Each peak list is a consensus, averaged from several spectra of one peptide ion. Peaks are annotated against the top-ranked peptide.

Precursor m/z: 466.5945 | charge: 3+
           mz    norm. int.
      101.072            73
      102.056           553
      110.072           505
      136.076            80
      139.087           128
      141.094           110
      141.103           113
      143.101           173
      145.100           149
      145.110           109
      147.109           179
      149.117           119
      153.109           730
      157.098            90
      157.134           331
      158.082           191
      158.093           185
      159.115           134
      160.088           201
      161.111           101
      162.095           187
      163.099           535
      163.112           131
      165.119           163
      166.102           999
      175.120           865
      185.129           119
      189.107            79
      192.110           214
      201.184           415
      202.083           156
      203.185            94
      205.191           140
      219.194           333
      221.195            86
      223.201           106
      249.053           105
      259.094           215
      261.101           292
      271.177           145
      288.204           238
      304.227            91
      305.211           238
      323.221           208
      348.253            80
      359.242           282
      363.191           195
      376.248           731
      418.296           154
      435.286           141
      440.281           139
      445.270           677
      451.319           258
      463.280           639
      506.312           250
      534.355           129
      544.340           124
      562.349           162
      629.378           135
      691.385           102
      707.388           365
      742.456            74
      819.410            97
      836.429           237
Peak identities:
y1	175.120
y2	288.204
y3	359.242
y4	506.312
y6	707.388
y7	836.429
b1	376.248
b2	463.280
b3	562.349
b4	691.385
y1-NH3	158.093
y2-NH3	271.177
y7-NH3	819.410
b2-H2O	445.270
b3-H2O	544.340
a1	348.253
a2	435.286
a3	534.355
immonium E	102.056
whole tag	305.211
Top candidate: [iTRAQ8plex]-ASVESNFALR, 99%
PTMs: an iTRAQ 8-plex tag on the N-terminus | Chemical formula: C54[13C]7H100N17[15N]O19 | Theoretical neutral mass: 1396.7617 Da | Matched intensity: 41% | Species: Escherichia coli

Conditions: The specimen is from Escherichia coli. Fragmented using HCD.